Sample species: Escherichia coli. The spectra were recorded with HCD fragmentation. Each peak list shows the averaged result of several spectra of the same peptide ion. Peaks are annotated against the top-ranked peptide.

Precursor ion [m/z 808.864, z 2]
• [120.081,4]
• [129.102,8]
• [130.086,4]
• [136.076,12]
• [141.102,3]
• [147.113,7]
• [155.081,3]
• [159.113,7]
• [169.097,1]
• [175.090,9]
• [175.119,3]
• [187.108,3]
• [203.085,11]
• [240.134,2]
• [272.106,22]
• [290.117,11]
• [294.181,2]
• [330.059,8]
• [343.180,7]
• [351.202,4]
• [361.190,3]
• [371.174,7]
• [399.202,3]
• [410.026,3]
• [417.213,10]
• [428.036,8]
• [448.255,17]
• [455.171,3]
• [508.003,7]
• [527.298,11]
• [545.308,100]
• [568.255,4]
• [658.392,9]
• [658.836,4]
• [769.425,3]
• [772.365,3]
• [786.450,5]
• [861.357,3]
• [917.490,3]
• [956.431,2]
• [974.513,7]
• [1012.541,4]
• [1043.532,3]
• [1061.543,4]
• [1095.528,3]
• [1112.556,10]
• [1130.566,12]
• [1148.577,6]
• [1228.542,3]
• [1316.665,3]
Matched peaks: 120.081 = imm. F | 129.102 = y1-H2O | 130.086 = y1-NH3 | 147.113 = y1 | 155.081 = internal PG | 159.113 = internal SV-CO | 169.097 = internal SV-H2O | 175.090 = a2 | 187.108 = internal SV | 203.085 = b2 | 272.106 = b3-H2O | 290.117 = b3 | 294.181 = y2 | 351.202 = y3 | 371.174 = b4-H2O | 399.202 = internal PPGF | 448.255 = y4 | 545.308 = y5 | 658.392 = y6 | 658.836 = y13-H3PO4²⁺ | 769.425 = y7-NH3 | 786.450 = y7 | 861.357 = b9-H3PO4 | 917.490 = y8 | 974.513 = y9 | 1043.532 = y10-H2O | 1061.543 = y10 | 1130.566 = y11-H3PO4 | 1228.542 = y11 | 1316.665 = y13-H3PO4
ID: MASVS(ph)SGMQLPPGFK - 70%; MAS(ph)VSSGMQLPPGFK - 20%; MASVSS(ph)GMQLPPGFK - 5%
These differ only in where the modification sits.
Protein's organism: Escherichia coli